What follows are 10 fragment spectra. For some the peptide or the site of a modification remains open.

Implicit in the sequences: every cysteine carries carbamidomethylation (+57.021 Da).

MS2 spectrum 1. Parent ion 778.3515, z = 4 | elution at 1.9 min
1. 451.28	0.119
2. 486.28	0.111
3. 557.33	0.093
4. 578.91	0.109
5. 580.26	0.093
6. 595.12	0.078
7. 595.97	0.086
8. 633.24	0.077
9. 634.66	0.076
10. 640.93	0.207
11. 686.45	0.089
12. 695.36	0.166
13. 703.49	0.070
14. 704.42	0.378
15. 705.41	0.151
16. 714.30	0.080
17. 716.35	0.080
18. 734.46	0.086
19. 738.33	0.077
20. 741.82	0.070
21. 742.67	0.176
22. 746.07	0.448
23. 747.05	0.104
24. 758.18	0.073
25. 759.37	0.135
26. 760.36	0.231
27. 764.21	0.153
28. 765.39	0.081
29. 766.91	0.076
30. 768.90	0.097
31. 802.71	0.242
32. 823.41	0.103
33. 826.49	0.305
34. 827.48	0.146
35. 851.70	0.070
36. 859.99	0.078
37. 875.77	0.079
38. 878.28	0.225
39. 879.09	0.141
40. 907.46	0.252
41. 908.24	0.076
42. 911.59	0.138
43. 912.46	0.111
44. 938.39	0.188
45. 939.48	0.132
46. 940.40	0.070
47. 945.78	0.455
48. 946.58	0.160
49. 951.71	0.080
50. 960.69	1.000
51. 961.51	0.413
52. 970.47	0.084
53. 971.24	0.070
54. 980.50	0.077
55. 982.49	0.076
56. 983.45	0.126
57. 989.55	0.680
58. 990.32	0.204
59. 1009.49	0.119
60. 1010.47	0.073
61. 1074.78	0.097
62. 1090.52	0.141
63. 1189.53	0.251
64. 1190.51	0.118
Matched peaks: 451.28 (y3), 580.26 (y4), 695.36 (y5), 746.07 (y12(2+)), 960.69 (y16(2+)), 557.33 (b6), 704.42 (b7), 1090.52 (b11), 1189.53 (b12), 686.45 (b7-18), 705.41 (b7 iso1), 1190.51 (b12 iso1)
Peptide: GGDITLFSPSDVPGLYDAFFADQ[Deamidated]DEFER via the M+1 peak, weak, 50% / GGDITLFSPSDVPGLYDAFFADQDEFER via the M+2 peak, weak, 40%
The extra dalton could be deamidation or an isotope peak.

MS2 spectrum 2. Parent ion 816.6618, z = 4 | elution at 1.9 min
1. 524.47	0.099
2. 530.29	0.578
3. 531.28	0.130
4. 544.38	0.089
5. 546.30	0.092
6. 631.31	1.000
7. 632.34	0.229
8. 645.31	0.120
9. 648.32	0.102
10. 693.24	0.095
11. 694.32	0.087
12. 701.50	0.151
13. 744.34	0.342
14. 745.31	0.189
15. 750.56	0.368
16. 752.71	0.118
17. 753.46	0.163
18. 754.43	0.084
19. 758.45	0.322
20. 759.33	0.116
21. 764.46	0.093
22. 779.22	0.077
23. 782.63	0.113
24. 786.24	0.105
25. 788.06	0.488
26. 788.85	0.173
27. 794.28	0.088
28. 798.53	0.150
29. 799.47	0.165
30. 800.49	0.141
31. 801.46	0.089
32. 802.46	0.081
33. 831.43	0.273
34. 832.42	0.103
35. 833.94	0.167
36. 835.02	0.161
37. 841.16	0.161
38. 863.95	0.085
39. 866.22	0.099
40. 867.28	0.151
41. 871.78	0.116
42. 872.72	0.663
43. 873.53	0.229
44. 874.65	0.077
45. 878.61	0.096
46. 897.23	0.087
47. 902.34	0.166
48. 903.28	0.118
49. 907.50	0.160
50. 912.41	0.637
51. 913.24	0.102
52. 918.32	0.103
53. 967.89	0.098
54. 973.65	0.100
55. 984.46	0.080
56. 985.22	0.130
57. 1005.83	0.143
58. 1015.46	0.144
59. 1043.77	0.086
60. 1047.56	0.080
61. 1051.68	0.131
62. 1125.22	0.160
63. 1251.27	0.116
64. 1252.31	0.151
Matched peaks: -
Peptide: no peptide assigned

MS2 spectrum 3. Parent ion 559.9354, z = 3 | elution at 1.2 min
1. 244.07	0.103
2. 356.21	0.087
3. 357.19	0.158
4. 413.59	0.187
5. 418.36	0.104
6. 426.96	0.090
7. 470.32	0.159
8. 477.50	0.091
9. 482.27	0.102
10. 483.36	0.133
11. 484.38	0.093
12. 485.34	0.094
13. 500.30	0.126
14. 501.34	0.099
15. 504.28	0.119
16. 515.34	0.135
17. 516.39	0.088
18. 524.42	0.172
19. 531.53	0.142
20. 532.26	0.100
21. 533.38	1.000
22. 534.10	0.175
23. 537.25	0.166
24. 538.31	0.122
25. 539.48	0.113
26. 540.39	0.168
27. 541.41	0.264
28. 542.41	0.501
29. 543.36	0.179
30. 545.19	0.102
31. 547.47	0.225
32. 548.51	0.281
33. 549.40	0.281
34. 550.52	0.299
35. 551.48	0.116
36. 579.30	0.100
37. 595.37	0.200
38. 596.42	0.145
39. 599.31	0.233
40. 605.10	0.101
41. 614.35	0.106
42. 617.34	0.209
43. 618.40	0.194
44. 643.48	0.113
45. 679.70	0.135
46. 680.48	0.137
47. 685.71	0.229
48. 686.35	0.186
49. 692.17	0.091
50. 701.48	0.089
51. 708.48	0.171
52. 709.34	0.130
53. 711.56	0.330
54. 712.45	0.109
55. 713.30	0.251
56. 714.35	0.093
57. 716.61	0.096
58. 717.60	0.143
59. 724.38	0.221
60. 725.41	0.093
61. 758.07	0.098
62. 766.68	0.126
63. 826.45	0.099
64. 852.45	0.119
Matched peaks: 538.31 (y4), 595.37 (y5), 724.38 (y6), 852.45 (y7), 426.96 (y7(2+)), 483.36 (y8(2+)), 540.39 (y9(2+)), 605.10 (y10(2+)), 244.07 (b2), 470.32 (b4), 599.31 (b5), 713.30 (b6), 826.45 (b7), 542.41 (b9(2+)), 533.38 (b9-18(2+)), 357.19 (b3 or y3-18), 714.35 (b6 iso1), 725.41 (y6 iso1)
Peptide: DQLLENLQEGM[Dioxidation]EVK, strong, 85%
Formula: C69H116N18O28S
Theoretical neutral mass: 1676.7927 Da
Precursor mass error: -5.0 ppm
Stretches of unproven order: D1-Q2, M11-K14

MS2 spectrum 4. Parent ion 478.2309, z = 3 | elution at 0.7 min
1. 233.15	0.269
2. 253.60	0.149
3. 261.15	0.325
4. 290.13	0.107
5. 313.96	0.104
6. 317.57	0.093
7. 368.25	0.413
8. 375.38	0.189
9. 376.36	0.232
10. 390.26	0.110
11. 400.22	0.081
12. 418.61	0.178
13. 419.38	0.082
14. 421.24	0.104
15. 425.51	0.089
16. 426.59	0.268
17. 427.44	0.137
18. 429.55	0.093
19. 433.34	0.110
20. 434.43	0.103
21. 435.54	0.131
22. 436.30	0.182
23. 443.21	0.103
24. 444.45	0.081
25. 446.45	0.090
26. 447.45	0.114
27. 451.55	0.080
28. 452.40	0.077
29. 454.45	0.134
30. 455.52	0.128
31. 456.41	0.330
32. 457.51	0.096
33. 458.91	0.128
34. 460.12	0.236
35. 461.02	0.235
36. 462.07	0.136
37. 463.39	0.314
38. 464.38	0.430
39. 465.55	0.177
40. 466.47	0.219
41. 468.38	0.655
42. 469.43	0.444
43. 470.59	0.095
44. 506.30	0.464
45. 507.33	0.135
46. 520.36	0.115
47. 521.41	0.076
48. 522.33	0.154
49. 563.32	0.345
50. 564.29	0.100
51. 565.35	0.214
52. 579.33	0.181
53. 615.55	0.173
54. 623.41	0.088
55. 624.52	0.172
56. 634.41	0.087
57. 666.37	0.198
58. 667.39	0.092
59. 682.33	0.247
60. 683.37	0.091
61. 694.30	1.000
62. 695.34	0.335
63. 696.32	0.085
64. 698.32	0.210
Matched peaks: -
Peptide: unassigned

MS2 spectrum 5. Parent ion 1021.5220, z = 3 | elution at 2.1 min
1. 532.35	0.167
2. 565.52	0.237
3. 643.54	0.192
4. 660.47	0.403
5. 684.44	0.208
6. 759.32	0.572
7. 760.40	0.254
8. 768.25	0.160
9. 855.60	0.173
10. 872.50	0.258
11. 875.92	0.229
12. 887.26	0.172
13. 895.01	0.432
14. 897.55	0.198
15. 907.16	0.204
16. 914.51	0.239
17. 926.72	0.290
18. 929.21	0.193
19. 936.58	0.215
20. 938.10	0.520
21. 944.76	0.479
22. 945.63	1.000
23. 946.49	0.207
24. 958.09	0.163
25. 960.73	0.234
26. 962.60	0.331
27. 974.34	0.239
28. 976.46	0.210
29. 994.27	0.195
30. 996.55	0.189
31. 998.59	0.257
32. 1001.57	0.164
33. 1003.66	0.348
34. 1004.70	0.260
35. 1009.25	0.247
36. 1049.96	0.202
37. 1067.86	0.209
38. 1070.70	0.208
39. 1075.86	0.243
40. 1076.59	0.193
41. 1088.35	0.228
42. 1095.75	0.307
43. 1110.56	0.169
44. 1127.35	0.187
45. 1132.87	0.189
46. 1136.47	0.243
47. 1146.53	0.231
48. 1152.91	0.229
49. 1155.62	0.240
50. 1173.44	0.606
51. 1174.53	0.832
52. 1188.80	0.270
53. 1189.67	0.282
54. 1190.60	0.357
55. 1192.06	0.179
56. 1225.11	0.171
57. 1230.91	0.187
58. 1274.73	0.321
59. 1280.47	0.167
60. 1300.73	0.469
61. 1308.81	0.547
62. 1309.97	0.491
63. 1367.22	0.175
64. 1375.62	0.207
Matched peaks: 532.35 (y5), 660.47 (y6), 759.32 (y7), 872.50 (y8), 1375.62 (y12), 895.01 (y15(2+)), 945.63 (y16(2+)), 1075.86 (y18(2+)), 1190.60 (y20(2+)), 684.44 (b7), 1173.44 (b11), 1274.73 (b12), 1152.91 (b20(2+)), 1155.62 (b11-18), 760.40 (y7 iso1)
Peptide: SEDIPAATQLFTPNW[Oxidation]IVQYLVQNSVGR, very weak, 25% / SEDIPAATQLFTP[Oxidation]NWIVQYLVQNSVGR, very weak, 15%
The site of the modification is ambiguous.

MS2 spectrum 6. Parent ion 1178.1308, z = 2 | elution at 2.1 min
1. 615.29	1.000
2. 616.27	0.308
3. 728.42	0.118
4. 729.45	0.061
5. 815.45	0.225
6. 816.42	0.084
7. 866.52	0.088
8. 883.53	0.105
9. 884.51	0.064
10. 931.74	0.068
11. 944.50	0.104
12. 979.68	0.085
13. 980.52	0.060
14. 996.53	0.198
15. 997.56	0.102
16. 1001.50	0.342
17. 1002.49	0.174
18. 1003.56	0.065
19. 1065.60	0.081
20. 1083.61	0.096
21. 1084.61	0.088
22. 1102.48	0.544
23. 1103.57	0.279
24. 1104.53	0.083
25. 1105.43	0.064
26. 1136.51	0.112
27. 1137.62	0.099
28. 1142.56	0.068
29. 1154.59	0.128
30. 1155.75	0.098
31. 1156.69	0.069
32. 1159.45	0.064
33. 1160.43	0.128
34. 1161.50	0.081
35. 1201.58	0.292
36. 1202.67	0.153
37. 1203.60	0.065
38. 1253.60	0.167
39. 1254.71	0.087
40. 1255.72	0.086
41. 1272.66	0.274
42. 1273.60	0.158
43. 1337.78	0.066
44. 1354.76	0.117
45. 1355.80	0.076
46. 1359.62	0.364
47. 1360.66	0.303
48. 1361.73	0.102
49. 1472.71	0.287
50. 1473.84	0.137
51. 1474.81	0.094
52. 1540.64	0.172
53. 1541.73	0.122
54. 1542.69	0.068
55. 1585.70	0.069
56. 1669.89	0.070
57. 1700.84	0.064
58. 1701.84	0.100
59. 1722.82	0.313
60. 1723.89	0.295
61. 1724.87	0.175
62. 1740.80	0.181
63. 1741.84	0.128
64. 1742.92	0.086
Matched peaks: 615.29 (y5), 728.42 (y6), 815.45 (y7), 944.50 (y8), 1001.50 (y9), 1102.48 (y10), 1201.58 (y11), 1272.66 (y12), 1359.62 (y13), 1472.71 (y14), 1585.70 (y15), 1700.84 (y16), 1142.56 (y22(2+)), 883.53 (b9), 996.53 (b10), 1083.61 (b11), 1154.59 (b12), 1253.60 (b13), 1354.76 (b14), 1540.64 (b16), 1740.80 (b18), 866.52 (b9-17), 1065.60 (b11-18), 1136.51 (b12-18), 1337.78 (b14-17), 1722.82 (b18-18), 616.27 (y5 iso1), 729.45 (y6 iso1), 816.42 (y7 iso1), 884.51 (b9 iso1), 997.56 (b10 iso1), 1002.49 (y9 iso1), 1103.57 (y10 iso1), 1137.62 (b12-18 iso1), 1155.75 (b12 iso1), 1202.67 (y11 iso1), 1254.71 (b13 iso1), 1273.60 (y12 iso1), 1355.80 (b14 iso1), 1360.66 (y13 iso1), 1473.84 (y14 iso1), 1541.73 (b16 iso1), 1741.84 (b18 iso1)
Peptide: AGVSNLLDILSAVTGQ[Deamidated]SIPELEK, very strong, 98%
Formula: C103H175N25O37
Theoretical neutral mass: 2354.2581 Da
Precursor mass error: -4.7 ppm
Stretches of unproven order: G2-L7, P19-K23

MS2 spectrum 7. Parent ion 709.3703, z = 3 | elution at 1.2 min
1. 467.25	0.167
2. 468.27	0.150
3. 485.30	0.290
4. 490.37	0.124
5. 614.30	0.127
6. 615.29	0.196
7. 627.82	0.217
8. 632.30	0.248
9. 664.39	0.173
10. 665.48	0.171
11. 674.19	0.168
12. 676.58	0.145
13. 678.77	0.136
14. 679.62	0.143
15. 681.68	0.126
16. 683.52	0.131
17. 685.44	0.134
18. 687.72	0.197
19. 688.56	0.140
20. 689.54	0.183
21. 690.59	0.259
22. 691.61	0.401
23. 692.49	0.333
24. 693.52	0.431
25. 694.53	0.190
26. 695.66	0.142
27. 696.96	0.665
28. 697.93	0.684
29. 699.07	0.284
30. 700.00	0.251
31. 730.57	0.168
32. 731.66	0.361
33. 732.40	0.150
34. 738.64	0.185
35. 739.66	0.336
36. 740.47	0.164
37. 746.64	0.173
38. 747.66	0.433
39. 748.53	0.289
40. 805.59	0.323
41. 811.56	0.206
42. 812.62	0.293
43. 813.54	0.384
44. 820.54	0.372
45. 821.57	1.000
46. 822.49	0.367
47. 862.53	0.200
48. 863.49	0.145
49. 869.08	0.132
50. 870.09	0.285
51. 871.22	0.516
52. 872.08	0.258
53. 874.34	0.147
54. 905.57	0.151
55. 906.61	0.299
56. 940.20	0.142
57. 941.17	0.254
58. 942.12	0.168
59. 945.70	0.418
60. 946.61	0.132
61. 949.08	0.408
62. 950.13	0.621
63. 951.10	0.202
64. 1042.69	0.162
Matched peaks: 691.61 (y14(2+)), 747.66 (y15(2+)), 821.57 (y16(2+)), 871.22 (y17(2+)), 906.61 (y18(2+)), 950.13 (y19(2+)), 485.30 (b5), 632.30 (b6), 820.54 (b16(2+)), 870.09 (b17(2+)), 467.25 (b5-18), 614.30 (b6-18), 615.29 (b6-17)
Peptide: LNSAVFP[Oxidation]SAQGGPLM[Oxidation]HVIAGK, very weak, 15% / LNSAVFPSAQGGP[Oxidation]LM[Oxidation]HVIAGK, very weak, 10%
The site of the modification is ambiguous.

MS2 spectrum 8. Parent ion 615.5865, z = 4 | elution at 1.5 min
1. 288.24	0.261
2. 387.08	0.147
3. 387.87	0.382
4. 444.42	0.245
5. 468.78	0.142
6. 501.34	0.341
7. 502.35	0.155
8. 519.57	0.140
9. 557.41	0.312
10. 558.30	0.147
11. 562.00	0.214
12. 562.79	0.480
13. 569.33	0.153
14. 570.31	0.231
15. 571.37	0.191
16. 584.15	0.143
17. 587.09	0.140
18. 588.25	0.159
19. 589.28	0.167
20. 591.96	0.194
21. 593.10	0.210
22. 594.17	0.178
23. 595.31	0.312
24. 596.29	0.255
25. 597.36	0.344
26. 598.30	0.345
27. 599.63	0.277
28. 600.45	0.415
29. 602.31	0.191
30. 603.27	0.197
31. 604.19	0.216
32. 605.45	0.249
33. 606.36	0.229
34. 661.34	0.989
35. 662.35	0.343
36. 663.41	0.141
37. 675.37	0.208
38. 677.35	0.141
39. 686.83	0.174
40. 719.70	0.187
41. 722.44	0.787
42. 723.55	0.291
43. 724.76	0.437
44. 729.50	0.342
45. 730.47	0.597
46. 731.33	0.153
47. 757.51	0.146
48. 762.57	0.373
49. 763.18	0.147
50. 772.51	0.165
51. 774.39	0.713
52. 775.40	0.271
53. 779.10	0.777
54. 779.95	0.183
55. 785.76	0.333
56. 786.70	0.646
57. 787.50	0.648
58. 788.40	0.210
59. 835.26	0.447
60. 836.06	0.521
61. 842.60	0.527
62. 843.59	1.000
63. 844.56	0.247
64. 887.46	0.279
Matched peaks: 288.24 (y2), 387.08 (y3), 501.34 (y4), 661.34 (y5), 774.39 (y6), 387.87 (y6(2+)), 887.46 (y7), 444.42 (y7(2+)), 602.31 (b11(2+)), 730.47 (b14(2+)), 843.59 (b16(2+)), 562.79 (b16(3+)), 600.45 (b17(3+)), 762.57 (b21(3+)), 502.35 (y4 iso1), 662.35 (y5 iso1), 775.40 (y6 iso1)
Peptide: LGSQFHIPH[Oxidation]GLANALLICNVIR, very weak, 25% / LGSQFH[Oxidation]IPHGLANALLICNVIR, very weak, 20% / LGSQFHIP[Oxidation]HGLANALLICNVIR, very weak, 20%
The site of the modification is ambiguous.

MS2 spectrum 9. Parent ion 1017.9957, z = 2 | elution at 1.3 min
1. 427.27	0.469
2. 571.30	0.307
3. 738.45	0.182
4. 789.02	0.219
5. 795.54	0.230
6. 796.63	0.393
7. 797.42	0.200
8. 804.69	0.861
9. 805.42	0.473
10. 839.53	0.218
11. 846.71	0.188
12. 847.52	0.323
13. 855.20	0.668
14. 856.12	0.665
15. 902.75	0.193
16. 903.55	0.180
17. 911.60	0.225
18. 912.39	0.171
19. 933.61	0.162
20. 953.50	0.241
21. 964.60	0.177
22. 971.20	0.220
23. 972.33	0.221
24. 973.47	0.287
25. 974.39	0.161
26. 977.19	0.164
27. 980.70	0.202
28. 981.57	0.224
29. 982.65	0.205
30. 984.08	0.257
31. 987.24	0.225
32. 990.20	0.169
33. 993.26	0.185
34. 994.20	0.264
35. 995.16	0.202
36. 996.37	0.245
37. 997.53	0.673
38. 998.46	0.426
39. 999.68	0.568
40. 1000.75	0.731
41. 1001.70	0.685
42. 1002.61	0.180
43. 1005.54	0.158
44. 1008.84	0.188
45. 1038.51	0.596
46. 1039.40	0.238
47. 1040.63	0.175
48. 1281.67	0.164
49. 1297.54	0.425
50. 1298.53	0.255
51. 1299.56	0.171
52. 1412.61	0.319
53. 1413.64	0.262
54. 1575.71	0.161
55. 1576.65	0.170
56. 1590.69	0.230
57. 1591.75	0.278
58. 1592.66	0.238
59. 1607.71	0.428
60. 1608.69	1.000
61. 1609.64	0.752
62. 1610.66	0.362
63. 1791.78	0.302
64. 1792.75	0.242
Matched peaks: 1038.51 (y8), 1297.54 (y11), 1412.61 (y12), 1608.69 (y14), 804.69 (y14(2+)), 855.20 (y15(2+)), 427.27 (b4), 738.45 (b7), 795.54 (b8), 997.53 (b10), 1791.78 (b16), 1590.69 (y14-18), 1591.75 (y14-17), 1008.84 (parent-18(2+)), 998.46 (b10 iso1), 1039.40 (y8 iso1), 1298.53 (y11 iso1), 1413.64 (y12 iso1), 1592.66 (y14-17 iso1), 1609.64 (y14 iso1), 1792.75 (b16 iso1)
Peptide: LVITPVDGSDP[Oxidation]YEEM[Oxidation]IPK, very weak, 35%

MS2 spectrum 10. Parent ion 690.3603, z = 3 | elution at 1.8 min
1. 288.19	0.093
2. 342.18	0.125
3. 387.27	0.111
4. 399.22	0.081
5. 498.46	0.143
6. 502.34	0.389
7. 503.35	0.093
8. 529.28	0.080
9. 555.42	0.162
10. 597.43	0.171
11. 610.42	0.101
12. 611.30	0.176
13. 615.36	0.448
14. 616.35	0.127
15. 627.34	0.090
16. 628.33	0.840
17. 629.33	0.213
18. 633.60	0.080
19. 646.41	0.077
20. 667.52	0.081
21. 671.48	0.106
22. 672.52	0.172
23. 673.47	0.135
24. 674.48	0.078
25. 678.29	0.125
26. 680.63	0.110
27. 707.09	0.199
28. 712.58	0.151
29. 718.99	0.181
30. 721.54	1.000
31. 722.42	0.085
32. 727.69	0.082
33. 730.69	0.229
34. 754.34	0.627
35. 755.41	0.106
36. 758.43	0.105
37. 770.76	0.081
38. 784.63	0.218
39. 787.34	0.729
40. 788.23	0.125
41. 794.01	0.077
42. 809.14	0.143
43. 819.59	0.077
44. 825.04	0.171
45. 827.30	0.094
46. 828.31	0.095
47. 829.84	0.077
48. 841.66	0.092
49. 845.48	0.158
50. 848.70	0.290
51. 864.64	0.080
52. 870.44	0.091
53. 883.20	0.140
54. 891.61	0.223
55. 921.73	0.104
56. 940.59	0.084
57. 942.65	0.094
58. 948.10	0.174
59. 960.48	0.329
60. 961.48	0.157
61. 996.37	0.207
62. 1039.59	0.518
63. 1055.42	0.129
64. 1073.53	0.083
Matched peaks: 288.19 (y2), 387.27 (y3), 502.34 (y4), 615.36 (y5), 758.43 (y6), 845.48 (y7), 960.48 (y8), 1073.53 (y9), 721.54 (y13(2+)), 942.65 (y17(2+)), 529.28 (b5), 628.33 (b6), 555.42 (b11(2+)), 784.63 (b15(2+)), 891.61 (b17(2+)), 948.10 (b18(2+)), 819.59 (y15-18(2+)), 611.30 (b6-17), 718.99 (b14-18(2+)), 503.35 (y4 iso1), 616.35 (y5 iso1), 961.48 (y8 iso1)
Peptide: ANDIDVPSALIDSE[Methyl]IDVLR, strong, 90%
Formula: C89H149N23O33
Theoretical neutral mass: 2068.0688 Da
Precursor mass error: -4.7 ppm
Stretches of unproven order: A1-N2, D3-D5, P7-L10

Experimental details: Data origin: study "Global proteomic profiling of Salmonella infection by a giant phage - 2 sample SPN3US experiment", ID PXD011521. The study profiles the proteome of Salmonella enterica serovar Typhimurium cells infected with the giant phage SPN3US. It compares them with an uninfected culture at 20 minutes post infection. Each sample's gel lane was cut into six slices that were analysed separately. The proteins underwent trypsin digestion. The measurements were made on LTQ Orbitrap Velos. Fragment m/z values are accurate only to about 0.5.